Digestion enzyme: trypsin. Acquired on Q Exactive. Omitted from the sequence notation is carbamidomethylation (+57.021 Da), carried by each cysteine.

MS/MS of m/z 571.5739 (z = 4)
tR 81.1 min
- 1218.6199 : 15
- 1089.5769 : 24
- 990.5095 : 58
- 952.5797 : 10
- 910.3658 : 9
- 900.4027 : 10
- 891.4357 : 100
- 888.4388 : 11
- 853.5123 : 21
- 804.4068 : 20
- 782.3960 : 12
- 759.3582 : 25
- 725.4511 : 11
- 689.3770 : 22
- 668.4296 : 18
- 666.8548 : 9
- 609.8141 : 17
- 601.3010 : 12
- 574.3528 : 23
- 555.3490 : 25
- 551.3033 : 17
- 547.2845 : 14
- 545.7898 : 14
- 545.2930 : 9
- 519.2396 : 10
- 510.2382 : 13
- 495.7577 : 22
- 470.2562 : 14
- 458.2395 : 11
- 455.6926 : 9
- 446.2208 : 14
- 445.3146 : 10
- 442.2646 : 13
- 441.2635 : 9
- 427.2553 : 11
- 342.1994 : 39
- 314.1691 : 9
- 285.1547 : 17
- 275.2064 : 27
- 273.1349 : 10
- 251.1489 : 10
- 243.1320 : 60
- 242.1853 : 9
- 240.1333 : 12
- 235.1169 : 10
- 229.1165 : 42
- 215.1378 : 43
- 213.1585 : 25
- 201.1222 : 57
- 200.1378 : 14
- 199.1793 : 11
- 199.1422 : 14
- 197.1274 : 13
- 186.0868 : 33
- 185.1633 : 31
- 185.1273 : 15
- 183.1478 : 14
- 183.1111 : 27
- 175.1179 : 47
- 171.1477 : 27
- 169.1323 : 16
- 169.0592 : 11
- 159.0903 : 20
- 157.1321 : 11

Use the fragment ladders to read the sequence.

The 4+ precursor at m/z 571.5739 corresponds to a neutral mass of 2282.266 Da.

y series, C-terminal end first, starting from the mass of water plus a proton (19.018):
y2 275.2064: +256.1886 = perhaps K + K
y4 445.3146: +170.1082 = a gap (could be A + V, or G + L/I, in either order)
y5 574.3528: +129.0382 = E
y6 689.3770: +115.0242 = D
y7 804.4068: +115.0298 = D
y8 891.4357: +87.0289 = S
y9 990.5095: +99.0738 = V
y10 1089.5769: +99.0674 = V
y11 1218.6199: +129.0430 = E
What remains between the final y ion and the whole peptide (MH+)? 1064.65 = an unresolved gap

Series: b; read from: N-terminus; start: a proton (1.007):
b2 242.1853: +241.1780 = a gap (could be K + L/I, in either order)
b? 555.3490: +313.1637 = an unresolved gap
b? 668.4296: +113.0806 = L/I
b? 725.4511: +57.0215 = G
b? 853.5123: +128.0612 = Q
b? 952.5797: +99.0674 = V

Across the two ladders, b 952.5797 to the complement of y 1218.6199: 113.08 = L/I

These steps get as far as (241.1780 Da)(313.1637 Da)LGQVLEVVSDDE(170.1082 Da)(256.1886 Da), leaving the gaps open. Read L as L or I.

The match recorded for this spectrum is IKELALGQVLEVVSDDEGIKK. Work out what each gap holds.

241.1780 = IK (calculated 241.179)
313.1637 = ELA (calculated 313.164)
170.1082 = GI (calculated 170.106)
256.1886 = KK (calculated 256.190)
Whole peptide: calculated 2282.273 Da, measured 2282.266.

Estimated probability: 0.98
Annotated peaks: 242.1853: b2, 275.2064: y2, 285.1547: internal GQV, 314.1691: internal ELA, 342.1994: internal VLE, 427.2553: b8^2, 442.2646: internal KELA, 445.3146: y4, 446.2208: y8^2, 470.2562: internal QVLE, 495.7577: y9^2, 545.2930: y10^2, 555.3490: b5, 574.3528: y5, 601.3010: y11-17^2, 609.8141: y11^2, 668.4296: b6, 689.3770: y6, 725.4511: b7, 804.4068: y7, 853.5123: b8, 891.4357: y8, 952.5797: b9, 990.5095: y9, 1089.5769: y10, 1218.6199: y11